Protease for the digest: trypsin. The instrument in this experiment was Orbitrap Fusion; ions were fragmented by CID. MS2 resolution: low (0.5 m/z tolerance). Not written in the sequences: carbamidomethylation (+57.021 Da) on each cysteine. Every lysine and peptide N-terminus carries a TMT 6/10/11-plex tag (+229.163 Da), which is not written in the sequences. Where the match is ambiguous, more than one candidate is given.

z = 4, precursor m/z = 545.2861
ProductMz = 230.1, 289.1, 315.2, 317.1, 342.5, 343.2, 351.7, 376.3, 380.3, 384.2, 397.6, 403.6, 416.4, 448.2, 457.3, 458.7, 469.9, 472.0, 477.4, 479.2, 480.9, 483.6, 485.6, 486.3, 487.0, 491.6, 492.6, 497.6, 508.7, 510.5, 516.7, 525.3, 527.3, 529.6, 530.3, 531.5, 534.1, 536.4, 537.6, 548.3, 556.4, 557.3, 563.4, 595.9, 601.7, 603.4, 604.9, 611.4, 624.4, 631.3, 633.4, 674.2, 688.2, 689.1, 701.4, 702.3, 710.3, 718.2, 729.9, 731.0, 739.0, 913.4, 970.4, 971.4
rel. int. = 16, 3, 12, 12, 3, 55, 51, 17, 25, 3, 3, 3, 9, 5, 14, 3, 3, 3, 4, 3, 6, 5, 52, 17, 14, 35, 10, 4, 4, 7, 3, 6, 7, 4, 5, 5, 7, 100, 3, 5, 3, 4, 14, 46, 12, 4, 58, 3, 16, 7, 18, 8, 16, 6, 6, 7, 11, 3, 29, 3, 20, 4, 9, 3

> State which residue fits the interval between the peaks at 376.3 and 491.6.
That is a gap of 115.3, so it matches aspartate (D) (residue mass 115.0).

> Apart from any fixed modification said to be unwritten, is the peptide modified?
No, none.

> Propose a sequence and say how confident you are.
NGETGPQGPPGPTGPGGDK, probability 99%

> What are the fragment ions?
- 376.3: y1
- 491.6: y2
- 548.3: y3
- 702.3: y5
- 351.7: y5^2+
- 380.3: y6^2+
- 556.4: y10^2+
- 604.9: y11^2+
- 633.4: y12^2+
- 631.3: b4
- 688.2: b5
- 913.4: b7
- 457.3: b7^2+
- 970.4: b8
- 611.4: b11^2+
- 710.3: b13^2+
- 739.0: b14^2+
- 595.9: y11-H2O^2+
- 624.4: y12-H2O^2+
- 729.9: b14-H2O^2+
- 492.6: y2 13C
- 689.1: b5 13C
- 971.4: b8 13C

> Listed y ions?
y1, y2, y3, y5, y6, y10, y11 and y12.